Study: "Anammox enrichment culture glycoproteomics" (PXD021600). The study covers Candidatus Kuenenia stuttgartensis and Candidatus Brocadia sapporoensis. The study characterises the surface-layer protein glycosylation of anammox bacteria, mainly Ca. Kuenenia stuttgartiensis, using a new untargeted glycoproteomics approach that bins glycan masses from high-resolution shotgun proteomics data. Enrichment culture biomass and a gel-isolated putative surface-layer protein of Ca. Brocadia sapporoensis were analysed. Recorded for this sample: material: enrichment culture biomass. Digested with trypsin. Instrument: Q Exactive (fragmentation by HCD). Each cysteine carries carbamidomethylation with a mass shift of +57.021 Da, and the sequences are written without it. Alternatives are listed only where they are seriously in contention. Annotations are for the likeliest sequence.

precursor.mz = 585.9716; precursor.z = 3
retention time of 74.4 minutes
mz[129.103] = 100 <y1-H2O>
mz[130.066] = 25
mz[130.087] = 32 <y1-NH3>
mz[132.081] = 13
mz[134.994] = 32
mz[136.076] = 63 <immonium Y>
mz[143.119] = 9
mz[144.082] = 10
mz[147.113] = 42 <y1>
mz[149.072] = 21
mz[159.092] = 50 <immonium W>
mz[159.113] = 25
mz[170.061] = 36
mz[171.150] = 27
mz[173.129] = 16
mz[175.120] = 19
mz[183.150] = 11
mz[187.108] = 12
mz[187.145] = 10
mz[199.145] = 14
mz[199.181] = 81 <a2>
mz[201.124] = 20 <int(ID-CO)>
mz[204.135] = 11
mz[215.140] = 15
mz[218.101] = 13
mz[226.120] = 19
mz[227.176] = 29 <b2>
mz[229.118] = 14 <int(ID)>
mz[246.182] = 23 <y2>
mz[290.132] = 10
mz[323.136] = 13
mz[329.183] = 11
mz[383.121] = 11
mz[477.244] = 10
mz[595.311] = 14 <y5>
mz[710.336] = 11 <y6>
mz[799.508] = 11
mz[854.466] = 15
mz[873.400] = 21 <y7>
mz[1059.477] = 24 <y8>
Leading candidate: ILIDNKWYDADYVK (confidence 99%)
Modifications: none | Formula: C83H122N18O24 | Precursor error: +2.9 ppm | Matched intensity: 55% | Protein: Nitrite oxidoreductase subunit A (narG, Q1PZD8) | Residues: 365-378 | Observed mass: 1754.893 Da | Stretches of unproven order: I3-K6, A10-Y12